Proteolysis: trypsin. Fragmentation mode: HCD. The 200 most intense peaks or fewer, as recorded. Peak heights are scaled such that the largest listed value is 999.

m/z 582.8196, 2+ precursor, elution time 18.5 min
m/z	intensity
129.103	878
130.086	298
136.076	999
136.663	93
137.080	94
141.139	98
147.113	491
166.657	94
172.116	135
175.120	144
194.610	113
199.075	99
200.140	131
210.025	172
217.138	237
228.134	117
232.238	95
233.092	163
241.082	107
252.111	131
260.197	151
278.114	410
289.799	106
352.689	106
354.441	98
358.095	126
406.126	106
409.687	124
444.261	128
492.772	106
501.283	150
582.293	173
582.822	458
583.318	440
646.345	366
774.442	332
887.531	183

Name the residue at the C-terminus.
The residue is lysine (K).

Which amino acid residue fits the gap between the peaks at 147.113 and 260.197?
The spacing of 113.084 matches leucine or isoleucine (L/I), whose residue mass is 113.084.

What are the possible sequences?
YNLKEEQLK, 99%

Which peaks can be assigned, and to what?
136.076 Y immonium, 129.103 y1-H2O, 147.113 y1, 582.822 p^2, 583.318 p^2 M+1, 278.114 b2, 646.345 y5, 774.442 y6, 130.086 y1-NH3, 887.531 y7, 260.197 y2, 501.283 y8^2, 200.140 internal-NL-CO, 444.261 y7^2, 228.134 internal-NL, 492.772 y8-NH3^2, 137.080 Y immonium M+1

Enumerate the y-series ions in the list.
y1, y2, y5, y6, y7 and y8.

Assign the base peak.
The peak at m/z 136.076 belongs to Y immonium, i.e. the immonium ion of tyrosine.

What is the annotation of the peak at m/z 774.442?
Identity of m/z 774.442: y6 - the last 6 residues (KEEQLK), charge 1+.